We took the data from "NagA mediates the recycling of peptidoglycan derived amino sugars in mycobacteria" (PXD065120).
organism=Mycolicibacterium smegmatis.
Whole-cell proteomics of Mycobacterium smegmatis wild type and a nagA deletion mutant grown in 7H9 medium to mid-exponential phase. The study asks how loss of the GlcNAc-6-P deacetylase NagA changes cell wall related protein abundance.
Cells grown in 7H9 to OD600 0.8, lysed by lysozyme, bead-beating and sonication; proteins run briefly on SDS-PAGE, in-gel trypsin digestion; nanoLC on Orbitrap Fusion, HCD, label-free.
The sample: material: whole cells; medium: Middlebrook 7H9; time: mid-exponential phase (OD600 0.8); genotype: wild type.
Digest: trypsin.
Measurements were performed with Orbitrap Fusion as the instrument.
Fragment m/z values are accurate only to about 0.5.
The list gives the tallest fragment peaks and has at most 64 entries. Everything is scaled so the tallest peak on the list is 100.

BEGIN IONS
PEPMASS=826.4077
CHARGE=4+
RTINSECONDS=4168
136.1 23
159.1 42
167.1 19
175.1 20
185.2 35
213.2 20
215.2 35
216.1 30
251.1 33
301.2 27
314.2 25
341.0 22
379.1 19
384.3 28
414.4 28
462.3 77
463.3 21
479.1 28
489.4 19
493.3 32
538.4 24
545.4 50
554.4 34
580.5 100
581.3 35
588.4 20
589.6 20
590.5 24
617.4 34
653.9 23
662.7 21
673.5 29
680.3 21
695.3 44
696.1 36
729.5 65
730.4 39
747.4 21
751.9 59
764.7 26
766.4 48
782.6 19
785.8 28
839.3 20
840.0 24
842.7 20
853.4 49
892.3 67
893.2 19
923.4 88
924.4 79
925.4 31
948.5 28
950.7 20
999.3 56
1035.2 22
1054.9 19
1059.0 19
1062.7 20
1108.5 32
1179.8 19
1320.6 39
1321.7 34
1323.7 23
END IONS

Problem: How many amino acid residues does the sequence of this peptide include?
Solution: It has 32 residues.

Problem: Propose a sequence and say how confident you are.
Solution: LHYHEAGDPSAQTIVLLHGGGPGAASWSNFGR (confidence 99%)

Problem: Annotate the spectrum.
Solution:
ion	m/z
y1+ +R	175.1
y3+ +FG	379.1
y4+ +N	493.3
y5+ +S	580.5
y6+ +W	766.4
y7+ +S	853.4
y8+ +A	924.4
y14+	1320.6
y15++ +H	729.5
y16++ +L	785.8
y17++ +L	842.7
y18++ +V	892.3
y19++ +I	948.5
y20++ +T	999.3
b2+ +LH	251.1
b3+ +Y	414.4
b5+ +HE	680.3
b8+ +AGD	923.4
b8++	462.3
b10++ +PS	554.4
b12++ +AQ	653.9
imm(Y)	136.1
imm(W)	159.1
y5+ M+1	581.3
y8+ M+1	925.4
y14+ M+1	1321.7

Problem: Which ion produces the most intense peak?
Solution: The ion y5+ accounts for m/z 580.5: the last 5 residues (SNFGR), charge 1+.

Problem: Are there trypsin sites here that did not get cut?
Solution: Count: 0.